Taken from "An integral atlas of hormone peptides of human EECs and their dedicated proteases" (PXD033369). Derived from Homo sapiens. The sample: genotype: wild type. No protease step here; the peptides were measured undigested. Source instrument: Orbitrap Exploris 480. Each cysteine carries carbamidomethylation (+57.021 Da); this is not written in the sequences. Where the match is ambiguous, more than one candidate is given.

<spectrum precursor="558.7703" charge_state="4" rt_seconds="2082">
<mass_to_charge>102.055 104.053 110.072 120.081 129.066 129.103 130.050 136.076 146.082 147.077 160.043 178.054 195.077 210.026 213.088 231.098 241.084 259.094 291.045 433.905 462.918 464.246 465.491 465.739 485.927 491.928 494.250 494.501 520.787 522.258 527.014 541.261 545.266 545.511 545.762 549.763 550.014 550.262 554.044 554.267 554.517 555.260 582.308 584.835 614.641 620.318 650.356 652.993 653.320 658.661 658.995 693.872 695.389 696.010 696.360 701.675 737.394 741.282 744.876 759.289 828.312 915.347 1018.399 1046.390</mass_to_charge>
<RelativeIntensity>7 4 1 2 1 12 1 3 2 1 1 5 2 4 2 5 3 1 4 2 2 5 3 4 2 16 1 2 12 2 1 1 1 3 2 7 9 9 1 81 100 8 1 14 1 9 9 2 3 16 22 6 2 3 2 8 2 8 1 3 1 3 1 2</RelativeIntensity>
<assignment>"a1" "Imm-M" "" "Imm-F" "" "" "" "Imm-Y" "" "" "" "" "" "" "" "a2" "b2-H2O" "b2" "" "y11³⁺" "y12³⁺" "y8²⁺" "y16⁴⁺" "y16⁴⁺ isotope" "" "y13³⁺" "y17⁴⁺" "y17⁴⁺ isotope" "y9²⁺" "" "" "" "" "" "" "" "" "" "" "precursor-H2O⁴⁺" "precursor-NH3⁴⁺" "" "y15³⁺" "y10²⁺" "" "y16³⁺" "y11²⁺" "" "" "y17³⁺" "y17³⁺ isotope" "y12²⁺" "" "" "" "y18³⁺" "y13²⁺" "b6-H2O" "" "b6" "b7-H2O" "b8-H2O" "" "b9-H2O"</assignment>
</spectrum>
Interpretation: EEDNRDSSMKLSFRARAYG - 99%
Modified residues: none | Monoisotopic mass: 2231.0389 Da | Intensity explained: 78% | Bond coverage: 10 of 18 | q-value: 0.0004 | Protein: Chromogranin-A (CHGA, P10645) | Protein's organism: Homo sapiens